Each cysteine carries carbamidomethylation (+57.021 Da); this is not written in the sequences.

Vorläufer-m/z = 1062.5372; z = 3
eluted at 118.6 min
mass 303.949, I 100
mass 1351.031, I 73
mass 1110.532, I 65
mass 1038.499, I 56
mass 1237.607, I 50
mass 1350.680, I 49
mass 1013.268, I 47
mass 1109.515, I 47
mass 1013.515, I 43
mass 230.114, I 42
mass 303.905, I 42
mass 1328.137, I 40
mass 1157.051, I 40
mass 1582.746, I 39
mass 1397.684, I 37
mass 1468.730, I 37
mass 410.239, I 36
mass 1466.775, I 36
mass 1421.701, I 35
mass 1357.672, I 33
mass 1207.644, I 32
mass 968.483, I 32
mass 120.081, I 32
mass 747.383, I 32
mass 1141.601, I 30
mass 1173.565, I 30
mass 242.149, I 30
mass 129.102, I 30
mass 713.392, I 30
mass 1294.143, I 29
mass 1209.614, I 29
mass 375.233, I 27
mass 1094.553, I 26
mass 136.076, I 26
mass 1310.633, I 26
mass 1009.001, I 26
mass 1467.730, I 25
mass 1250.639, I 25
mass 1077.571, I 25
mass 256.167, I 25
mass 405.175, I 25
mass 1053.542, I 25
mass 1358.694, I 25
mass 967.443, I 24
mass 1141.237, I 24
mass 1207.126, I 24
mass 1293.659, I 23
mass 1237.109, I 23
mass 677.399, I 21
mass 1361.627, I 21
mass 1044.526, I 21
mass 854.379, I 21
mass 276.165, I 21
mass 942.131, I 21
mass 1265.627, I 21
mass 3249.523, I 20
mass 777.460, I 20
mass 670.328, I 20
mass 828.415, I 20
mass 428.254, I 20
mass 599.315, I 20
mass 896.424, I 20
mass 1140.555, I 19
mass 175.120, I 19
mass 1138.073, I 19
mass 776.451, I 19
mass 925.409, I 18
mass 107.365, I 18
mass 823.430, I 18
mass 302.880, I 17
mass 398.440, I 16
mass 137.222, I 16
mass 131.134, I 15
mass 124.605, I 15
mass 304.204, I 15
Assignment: TQLQQIQASLLCSMEQ(deam)ALKGQDSPAPSVR
Est. probability: 0.80
Next best: anything else [0.20]
Measured neutral mass: 3184.590 Da
Labelled peaks: 175.120 -> y1 | 230.114 -> b2 | 599.315 -> b5 | 713.392 -> y7 | 823.430 -> b7-NH3 | 828.415 -> y8 | 1013.515 -> y10 | 1094.553 -> y20^2+ | 1138.073 -> y21^2+ | 1141.601 -> y11 | 1173.565 -> y22^2+ | 1237.109 -> b22^2+ | 1237.607 -> y23^2+ | 1294.143 -> y24^2+

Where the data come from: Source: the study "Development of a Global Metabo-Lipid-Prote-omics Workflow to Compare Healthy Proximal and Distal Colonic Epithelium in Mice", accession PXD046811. Organism(s): Mus musculus. Recorded for this sample: genotype: wild type; health: healthy. Protease for the digest: trypsin. Run on Q Exactive HF-X, fragmented with HCD.